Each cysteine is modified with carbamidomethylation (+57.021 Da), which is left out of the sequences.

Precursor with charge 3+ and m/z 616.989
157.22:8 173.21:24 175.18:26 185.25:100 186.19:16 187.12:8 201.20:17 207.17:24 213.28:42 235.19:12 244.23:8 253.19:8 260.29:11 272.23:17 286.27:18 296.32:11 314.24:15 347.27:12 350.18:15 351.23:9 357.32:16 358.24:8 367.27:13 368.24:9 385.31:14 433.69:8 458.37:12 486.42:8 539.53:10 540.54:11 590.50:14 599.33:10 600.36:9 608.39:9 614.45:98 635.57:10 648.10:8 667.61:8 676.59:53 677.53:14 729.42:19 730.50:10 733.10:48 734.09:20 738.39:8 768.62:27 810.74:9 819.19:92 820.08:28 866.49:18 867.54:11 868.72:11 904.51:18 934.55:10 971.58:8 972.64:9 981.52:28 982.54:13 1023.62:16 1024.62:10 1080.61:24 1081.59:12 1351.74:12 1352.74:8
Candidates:
1) LVTAIGDVVN[Deamidated]HDPAVGDR: almost certain, 99%
PTMs: deamidation on N10; Explained intensity: 66%; Protein match: Glycogen phosphorylase, muscle form (PYGM, P11217); Observed mass: 1847.945 Da; Stretches of unproven order: L1-V2, P13-V15, G16-D17
Fragment assignments:
157.22	y1-H2O
175.18	y1
185.25	a2
213.28	b2
272.23	y2-H2O
286.27	a3
296.32	b3-H2O
314.24	b3
347.27	y3
357.32	a4
367.27	b4-H2O
385.31	b4
433.69	y8++
590.50	y11++
614.45	y6
648.10	y12++
676.59	y13++
729.42	y7
730.50	y7 iso1
733.10	y14++
768.62	y15++
819.19	y16++
866.49	y8
867.54	y8 iso1
868.72	y17++ or b9
981.52	y9
982.54	y9 iso1
1080.61	y10
1081.59	y10 iso1
1351.74	y13
1352.74	y13 iso1

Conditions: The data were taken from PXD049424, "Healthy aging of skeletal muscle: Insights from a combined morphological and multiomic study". Sampled organism(s): Homo sapiens. Sample details: material: skeletal muscle biopsy; clinical group: healthy (no neuromuscular disorder); extract: whole tissue protein lysate, tryptic digest. Protease for the digest: trypsin. The fragmentation method was HCD, and the measurements were made on Orbitrap Fusion Lumos. Low-resolution MS/MS; allow 0.5 m/z on fragment masses.